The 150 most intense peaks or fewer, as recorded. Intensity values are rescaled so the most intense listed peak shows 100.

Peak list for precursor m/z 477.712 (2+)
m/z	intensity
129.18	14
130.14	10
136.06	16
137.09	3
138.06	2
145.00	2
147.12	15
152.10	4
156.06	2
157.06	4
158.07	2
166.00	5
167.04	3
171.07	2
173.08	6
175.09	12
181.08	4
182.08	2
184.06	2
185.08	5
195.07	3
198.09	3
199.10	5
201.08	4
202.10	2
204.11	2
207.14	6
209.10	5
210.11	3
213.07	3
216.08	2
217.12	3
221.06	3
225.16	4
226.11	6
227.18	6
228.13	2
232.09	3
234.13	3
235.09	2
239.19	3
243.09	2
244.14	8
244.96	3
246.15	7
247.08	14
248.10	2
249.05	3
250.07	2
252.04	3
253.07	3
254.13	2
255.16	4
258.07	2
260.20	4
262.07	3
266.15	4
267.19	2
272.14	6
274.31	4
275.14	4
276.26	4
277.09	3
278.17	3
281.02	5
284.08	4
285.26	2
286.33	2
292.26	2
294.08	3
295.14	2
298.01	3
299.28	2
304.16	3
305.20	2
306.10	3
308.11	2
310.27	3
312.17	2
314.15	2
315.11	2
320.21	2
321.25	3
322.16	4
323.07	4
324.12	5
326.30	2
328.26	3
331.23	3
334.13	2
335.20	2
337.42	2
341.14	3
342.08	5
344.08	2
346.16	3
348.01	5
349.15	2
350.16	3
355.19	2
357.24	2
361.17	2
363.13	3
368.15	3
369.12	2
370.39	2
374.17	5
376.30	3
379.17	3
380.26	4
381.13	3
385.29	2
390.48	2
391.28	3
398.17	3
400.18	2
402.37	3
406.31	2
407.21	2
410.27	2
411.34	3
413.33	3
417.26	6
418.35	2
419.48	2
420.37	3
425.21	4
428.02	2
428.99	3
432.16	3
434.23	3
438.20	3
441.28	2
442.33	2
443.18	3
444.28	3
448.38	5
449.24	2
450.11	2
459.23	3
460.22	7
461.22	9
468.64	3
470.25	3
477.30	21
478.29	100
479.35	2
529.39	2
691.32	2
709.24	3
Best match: ENRS[+79.9663]AAAR
Probability: 65%
Lower-ranked matches: PTS[+79.9663]EEALK (10%)
Precursor neutral mass: 953.409 Da
What each peak is, assuming the first:
175.09  y1
216.08  a2
226.11  b2-H2O
244.14  b2
246.15  y2
400.18  b3
709.24  b6

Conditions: Derived from Mus musculus. Mass spectrometer: Orbitrap Fusion Lumos. Expect fragment mass errors of up to 0.5 m/z.